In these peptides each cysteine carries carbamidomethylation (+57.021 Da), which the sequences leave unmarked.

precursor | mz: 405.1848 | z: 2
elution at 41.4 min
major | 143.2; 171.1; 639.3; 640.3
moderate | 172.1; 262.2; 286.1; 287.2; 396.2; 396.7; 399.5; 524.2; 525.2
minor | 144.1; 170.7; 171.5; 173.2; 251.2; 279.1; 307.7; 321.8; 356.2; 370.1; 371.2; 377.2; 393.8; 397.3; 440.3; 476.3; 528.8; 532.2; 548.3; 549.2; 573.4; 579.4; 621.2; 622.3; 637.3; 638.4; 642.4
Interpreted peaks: y2 262.2, y3 377.2, y4 524.2, y5 639.3, b2 171.1, b3 286.1, b5 548.3, a2 143.2, precursor-H2O^2 396.2, y5+i 640.3
Candidate: GIDFDDK
ID confidence: 98%
Mods: none; Elemental formula: C35H52N8O14; Calculated monoisotopic mass: 808.3603 Da; Intensity explained: 72%; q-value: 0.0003; Observed mass: 808.355 Da

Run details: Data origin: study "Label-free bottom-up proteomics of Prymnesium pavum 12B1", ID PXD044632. organism=Prymnesium parvum. Experimental condition: strain: 12B1; material: lyophilized cell pellet; extract: tryptic peptides (urea/SDS lysate). Protein cleavage by trypsin. Spectra from Orbitrap Fusion, fragmentation method CID. Fragment m/z values are accurate only to about 0.5.